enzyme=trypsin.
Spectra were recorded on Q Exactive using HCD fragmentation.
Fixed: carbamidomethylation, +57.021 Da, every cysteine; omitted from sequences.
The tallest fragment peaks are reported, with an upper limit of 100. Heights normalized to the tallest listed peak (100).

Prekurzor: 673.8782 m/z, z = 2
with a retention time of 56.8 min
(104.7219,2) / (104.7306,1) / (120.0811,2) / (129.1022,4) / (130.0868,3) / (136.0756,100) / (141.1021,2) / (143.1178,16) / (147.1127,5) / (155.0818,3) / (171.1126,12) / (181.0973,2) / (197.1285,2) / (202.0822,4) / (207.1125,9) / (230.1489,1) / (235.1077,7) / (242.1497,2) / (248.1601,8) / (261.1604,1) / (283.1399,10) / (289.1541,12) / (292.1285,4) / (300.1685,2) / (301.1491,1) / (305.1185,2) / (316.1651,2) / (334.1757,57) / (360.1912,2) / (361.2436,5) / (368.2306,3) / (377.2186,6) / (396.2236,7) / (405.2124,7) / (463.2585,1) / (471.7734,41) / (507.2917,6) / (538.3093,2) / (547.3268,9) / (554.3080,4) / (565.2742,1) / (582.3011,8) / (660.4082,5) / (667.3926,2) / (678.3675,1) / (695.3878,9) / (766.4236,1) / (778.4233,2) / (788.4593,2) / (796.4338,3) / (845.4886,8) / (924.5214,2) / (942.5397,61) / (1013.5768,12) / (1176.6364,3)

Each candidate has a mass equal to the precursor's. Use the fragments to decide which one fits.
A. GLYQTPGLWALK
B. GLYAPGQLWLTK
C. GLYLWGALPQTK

Choose B, GLYAPGQLWLTK. How many b and y ions match? 6 for A, 15 for B and 7 for C.

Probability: 0.99
Marked peaks: 147.1127: y1; 248.1601: y2; 361.2436: y3; 547.3268: y4; 660.4082: y5; 788.4593: y6; 845.4886: y7; 942.5397: y8; 471.7734: y8++; 1013.5768: y9; 507.2917: y9++; 1176.6364: y10; 171.1126: b2; 334.1757: b3; 405.2124: b4; 129.1022: y1-H2O; 130.0868: y1-NH3; 230.1489: y2-H2O; 924.5214: y8-H2O; 463.2585: y8-NH3++; 316.1651: b3-H2O; 143.1178: a2; 377.2186: a4; 155.0818: internal PG; 207.1125: internal YA-CO; 235.1077: internal YA; 242.1497: internal QL; 283.1399: internal PGQ; 300.1685: internal LW; 396.2236: internal PGQL; 582.3011: internal PGQLW; 695.3878: internal PGQLWL; 136.0756: immonium Y